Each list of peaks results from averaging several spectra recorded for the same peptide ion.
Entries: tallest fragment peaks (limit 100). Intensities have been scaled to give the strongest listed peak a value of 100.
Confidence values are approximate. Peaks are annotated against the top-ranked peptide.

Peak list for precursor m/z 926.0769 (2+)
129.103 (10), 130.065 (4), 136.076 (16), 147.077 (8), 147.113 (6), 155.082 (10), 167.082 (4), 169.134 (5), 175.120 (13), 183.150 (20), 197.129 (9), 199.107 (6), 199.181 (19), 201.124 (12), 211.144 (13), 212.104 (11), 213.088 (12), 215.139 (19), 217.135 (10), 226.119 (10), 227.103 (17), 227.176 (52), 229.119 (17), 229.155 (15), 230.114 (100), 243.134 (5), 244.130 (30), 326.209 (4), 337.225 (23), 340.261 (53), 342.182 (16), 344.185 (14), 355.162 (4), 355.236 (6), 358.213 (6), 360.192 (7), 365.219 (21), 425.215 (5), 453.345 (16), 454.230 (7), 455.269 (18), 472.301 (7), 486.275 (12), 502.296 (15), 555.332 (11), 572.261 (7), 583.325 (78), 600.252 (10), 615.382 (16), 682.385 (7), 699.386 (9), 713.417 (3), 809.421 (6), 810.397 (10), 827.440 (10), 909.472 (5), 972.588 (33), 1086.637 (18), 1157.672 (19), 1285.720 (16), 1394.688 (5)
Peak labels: 340.261: b3+, 227.176: b2+, 972.588: y8+, 1157.672: y10+, 199.181: a2+, 1086.637: y9+, 453.345: b4+, 1285.720: y11+, 615.382: y5+, 502.296: y4+, 129.103: y1-H2O+, 358.213: int PFI, 147.113: y1+, 355.236: int LLQ
Candidate sequences:
1. LLLLLQANPFIINQLK (secure)
Modified residues: none; Elemental formula: C89H151N21O21; Theoretical neutral mass: 1850.1393 Da; Order taken from the database: P9-I11, N13-L15

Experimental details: Species: Escherichia coli. Spectra were acquired by HCD fragmentation.